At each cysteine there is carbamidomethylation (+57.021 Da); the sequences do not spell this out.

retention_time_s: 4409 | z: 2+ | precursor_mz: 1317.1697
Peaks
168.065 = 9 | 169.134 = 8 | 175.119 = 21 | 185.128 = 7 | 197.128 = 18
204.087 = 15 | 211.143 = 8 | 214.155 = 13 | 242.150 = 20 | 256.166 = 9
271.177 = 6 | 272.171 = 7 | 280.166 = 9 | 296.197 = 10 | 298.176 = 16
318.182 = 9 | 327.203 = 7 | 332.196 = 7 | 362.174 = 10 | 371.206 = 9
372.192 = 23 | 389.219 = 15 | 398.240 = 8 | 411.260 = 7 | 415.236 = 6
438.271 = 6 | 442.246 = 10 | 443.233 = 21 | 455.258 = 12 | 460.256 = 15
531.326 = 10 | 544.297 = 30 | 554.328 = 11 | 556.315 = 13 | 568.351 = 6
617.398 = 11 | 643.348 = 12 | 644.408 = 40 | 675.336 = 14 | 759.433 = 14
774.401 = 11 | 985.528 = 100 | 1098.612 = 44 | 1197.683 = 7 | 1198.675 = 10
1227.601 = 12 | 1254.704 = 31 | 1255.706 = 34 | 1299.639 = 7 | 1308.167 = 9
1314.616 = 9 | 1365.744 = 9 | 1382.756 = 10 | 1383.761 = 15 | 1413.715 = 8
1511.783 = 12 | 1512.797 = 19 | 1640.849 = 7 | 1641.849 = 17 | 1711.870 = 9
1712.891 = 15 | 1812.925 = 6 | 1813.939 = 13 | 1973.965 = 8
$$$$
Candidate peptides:
- QLFALSCTAEEQGVLPEDLSGVIR at M+1 0.55
- QLFALSCTAEEQ(+0.98)GVLPEDLSGVIR 0.30
A deamidated peptide is hard to tell from a heavier isotope of the unmodified one.
Protein match: Guanine nucleotide-binding protein G(i) subunit alpha-2 (GNAI2, A0A6J2C9W2)
Location: 106-129
Species: Zalophus californianus
Ions assigned under the best match: 175.119: y1+ | 531.326: y5+ | 644.408: y6+ | 759.433: y7+ | 985.528: y9+ | 1098.612: y10+ | 1197.683: y11+ | 1254.704: y12+ | 1382.756: y13+ | 1640.849: y15+ | 1711.870: y16+ | 1812.925: y17+ | 242.150: b2+ | 389.219: b3+ | 460.256: b4+ | 271.177: y2-NH3+ | 1365.744: y13-NH3+ | 371.206: b3-H2O+ | 372.192: b3-NH3+ | 442.246: b4-H2O+ | 443.233: b4-NH3+ | 556.315: b5-NH3+ | 643.348: b6-NH3+ | 214.155: a2+ | 1308.167: precursor-NH3++ | 185.128: internal AL | 211.143: internal LP | 332.196: internal LFA | 398.240: internal QGVL | 1255.706: y12+ isotope | 1383.761: y13+ isotope | 1641.849: y15+ isotope | 1813.939: y17+ isotope

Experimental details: The sample material stems from Zalophus californianus. Experimental condition: material: cerebrospinal fluid; setting: stranded animals in rehabilitation, collected post-mortem. Protein digestion was performed with trypsin. Recorded on Orbitrap Fusion Lumos.